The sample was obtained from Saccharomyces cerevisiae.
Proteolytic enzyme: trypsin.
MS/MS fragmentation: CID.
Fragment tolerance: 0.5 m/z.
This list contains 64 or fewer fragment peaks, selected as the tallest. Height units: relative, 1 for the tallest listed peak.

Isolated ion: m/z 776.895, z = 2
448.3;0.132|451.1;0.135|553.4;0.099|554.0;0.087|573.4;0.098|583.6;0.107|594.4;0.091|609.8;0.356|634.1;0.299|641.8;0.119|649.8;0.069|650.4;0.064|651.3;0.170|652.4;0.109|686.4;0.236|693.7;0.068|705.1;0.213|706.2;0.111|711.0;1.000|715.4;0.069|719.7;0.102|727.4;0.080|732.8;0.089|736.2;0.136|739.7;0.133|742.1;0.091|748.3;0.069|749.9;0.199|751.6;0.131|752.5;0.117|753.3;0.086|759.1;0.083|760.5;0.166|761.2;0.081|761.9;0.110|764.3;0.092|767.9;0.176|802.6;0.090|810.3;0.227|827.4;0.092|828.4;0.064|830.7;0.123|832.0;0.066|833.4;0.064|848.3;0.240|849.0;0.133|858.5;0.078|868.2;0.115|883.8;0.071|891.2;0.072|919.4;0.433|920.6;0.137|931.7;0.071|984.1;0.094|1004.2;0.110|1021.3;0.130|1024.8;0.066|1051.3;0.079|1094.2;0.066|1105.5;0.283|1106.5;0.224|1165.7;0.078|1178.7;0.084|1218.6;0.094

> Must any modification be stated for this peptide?
Yes, an iTRAQ 8-plex tag on the N-terminus.

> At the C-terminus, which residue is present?
N, that is, asparagine.

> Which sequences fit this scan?
[iTRAQ8plex]-AEETIAWLDSN (98%)

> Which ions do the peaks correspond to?
448.3 y4
634.1 y5 or b3
705.1 y6
706.2 y6 iso1
767.9 prec-H2O++
848.3 b5
919.4 y8 or b6
1105.5 b7
1106.5 b7 iso1
1218.6 b8

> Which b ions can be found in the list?
b5, b7 and b8.